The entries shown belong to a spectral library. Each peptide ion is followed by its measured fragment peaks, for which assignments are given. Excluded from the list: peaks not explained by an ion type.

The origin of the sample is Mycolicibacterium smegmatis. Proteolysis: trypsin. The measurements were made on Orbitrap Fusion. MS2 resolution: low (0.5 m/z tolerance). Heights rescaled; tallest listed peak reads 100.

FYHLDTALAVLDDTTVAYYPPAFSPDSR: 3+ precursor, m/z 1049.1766
[136.1, 24.0] (Y immonium)
[175.2, 17.0] (y1)
[262.2, 51.9] (y2)
[448.2, 12.6] (b3)
[474.4, 11.1] (y4)
[487.4, 36.5] (y9^2)
[517.0, 17.8] (b9^2)
[561.3, 17.6] (y5 or b4)
[566.6, 13.5] (b10^2)
[779.5, 17.2] (y7)
[848.4, 15.3] (b7)
[849.4, 10.7] (b7 isotope)
[876.5, 23.2] (y8)
[955.5, 11.5] (y9-H2O)
[956.5, 11.8] (y9-NH3)
[961.5, 17.6] (b8)
[962.5, 12.6] (b8 isotope)
[973.5, 100.0] (y9)
[974.5, 60.4] (y9 isotope)
[1032.5, 25.6] (b9)
[1033.5, 17.9] (b9 isotope)
[1131.6, 18.8] (b10)
[1132.6, 11.5] (b10 isotope)
[1136.6, 19.7] (y10)
[1299.6, 16.1] (y11)
[1370.6, 13.8] (y12)
How sure: 0.99

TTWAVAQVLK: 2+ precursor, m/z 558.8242
[129.2, 20.8] (y1-H2O)
[147.1, 15.0] (y1)
[159.1, 100.0] (W immonium)
[175.1, 71.8] (a2)
[185.2, 20.4] (b2-H2O)
[203.1, 18.5] (b2)
[242.2, 20.4] (y2-H2O)
[260.2, 18.4] (y2)
[359.2, 15.2] (y3)
[460.3, 27.8] (b4)
[461.2, 10.5] (b4 isotope)
[469.3, 12.5] (y4-H2O)
[549.5, 30.1] (precursor-H2O^2)
[657.4, 39.3] (y6)
[728.5, 48.9] (y7)
[729.5, 8.6] (y7 isotope)
[914.6, 21.2] (y8)
[915.7, 8.5] (y8 isotope)
How sure: 0.99

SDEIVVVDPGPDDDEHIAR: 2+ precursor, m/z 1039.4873
[175.1, 40.5] (y1)
[203.1, 15.1] (b2)
[332.2, 53.1] (b3)
[341.2, 11.3] (y3-H2O)
[417.2, 13.1] (a4)
[445.2, 40.3] (b4)
[496.3, 8.3] (y4)
[544.3, 40.8] (b5)
[611.5, 16.3] (y11^2)
[625.3, 12.7] (y5 or b6-H2O)
[643.4, 13.0] (b6)
[1030.6, 11.6] (precursor-H2O^2)
[1106.5, 8.5] (y10-H2O)
[1124.4, 10.0] (y10)
[1221.6, 100.0] (y11)
[1222.6, 33.4] (y11 isotope)
[1336.6, 8.3] (y12)
How sure: 0.99